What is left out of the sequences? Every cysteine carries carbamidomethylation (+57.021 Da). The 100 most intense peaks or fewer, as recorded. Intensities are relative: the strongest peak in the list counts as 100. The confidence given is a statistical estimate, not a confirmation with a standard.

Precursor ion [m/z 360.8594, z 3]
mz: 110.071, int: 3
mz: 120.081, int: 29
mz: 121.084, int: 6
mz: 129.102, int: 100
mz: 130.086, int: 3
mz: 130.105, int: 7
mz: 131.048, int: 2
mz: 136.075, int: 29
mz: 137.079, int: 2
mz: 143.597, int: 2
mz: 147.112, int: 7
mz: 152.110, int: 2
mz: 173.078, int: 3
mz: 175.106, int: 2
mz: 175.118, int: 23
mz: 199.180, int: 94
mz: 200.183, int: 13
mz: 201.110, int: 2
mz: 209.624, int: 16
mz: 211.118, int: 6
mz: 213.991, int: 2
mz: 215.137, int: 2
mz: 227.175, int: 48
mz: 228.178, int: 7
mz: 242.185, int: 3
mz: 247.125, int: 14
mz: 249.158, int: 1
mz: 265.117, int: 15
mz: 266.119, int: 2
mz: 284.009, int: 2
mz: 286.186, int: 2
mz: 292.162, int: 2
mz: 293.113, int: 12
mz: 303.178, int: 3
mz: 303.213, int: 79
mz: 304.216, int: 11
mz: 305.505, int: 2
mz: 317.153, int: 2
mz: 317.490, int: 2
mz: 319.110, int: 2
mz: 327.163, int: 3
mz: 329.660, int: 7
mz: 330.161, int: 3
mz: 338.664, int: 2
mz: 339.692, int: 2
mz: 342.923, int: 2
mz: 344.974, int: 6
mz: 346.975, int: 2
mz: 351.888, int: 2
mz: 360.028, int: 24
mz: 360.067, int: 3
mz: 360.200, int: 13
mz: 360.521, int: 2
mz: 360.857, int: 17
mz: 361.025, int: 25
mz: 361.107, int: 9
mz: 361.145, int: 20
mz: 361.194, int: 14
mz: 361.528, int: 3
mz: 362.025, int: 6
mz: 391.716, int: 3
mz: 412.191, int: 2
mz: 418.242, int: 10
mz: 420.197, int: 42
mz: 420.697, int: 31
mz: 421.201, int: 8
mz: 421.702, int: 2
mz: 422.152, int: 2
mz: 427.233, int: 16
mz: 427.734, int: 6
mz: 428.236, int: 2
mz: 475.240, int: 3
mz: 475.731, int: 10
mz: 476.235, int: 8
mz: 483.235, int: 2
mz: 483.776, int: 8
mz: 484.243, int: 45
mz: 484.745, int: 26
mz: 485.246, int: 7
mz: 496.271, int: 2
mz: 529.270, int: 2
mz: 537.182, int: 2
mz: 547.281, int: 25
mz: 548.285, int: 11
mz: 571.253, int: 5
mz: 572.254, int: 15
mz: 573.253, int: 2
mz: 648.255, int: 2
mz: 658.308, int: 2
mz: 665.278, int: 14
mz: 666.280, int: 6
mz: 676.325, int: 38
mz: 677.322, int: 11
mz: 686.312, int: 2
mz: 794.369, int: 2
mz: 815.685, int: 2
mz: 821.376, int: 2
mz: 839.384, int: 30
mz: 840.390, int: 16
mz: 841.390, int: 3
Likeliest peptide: IKYEEDKR (99%)
PTMs: none
Calculated mass: 1079.5611 Da
Mass error: -4.4 ppm
Matched intensity: 49%
Bond coverage: 7 of 7
Taxon: Homo sapiens
Observed mass: 1079.556 Da
Marked peaks:
| m/z | ion |
|---|---|
| 175.118 | y1 |
| 303.213 | y2 |
| 152.110 | y2++ |
| 418.242 | y3 |
| 209.624 | y3++ |
| 547.281 | y4 |
| 676.325 | y5 |
| 338.664 | y5++ |
| 839.384 | y6 |
| 420.197 | y6++ |
| 484.243 | y7++ |
| 242.185 | b2 |
| 286.186 | y2-NH3 |
| 143.597 | y2-NH3++ |
| 201.110 | y3-NH3++ |
| 529.270 | y4-H2O |
| 658.308 | y5-H2O |
| 329.660 | y5-H2O++ |
| 821.376 | y6-H2O |
| 475.240 | y7-H2O++ |
| 475.731 | y7-NH3++ |
| 360.857 | parent+++ |
| 265.117 | internal-YE-CO |
| 292.162 | internal-KY |
| 293.113 | internal-YE |
| 422.152 | internal-YEE |
| 537.182 | internal-YEED |
| 136.075 | immonium Y |
| 137.079 | immonium Y isotope |
| 266.119 | internal-YE-CO isotope |
| 304.216 | y2 isotope |
| 330.161 | y5-H2O++ isotope |
| 420.697 | y6++ isotope |
| 421.201 | y6++ 2nd isotope |
| 421.702 | y6++ 3rd isotope |
| 476.235 | y7-NH3++ isotope |
| 484.745 | y7++ isotope |
| 485.246 | y7++ 2nd isotope |
| 548.285 | y4 isotope |
| 677.322 | y5 isotope |
| 840.390 | y6 isotope |
| 841.390 | y6 2nd isotope |

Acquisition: Species sampled: Homo sapiens. Proteins were digested with trypsin. Fragmented using HCD.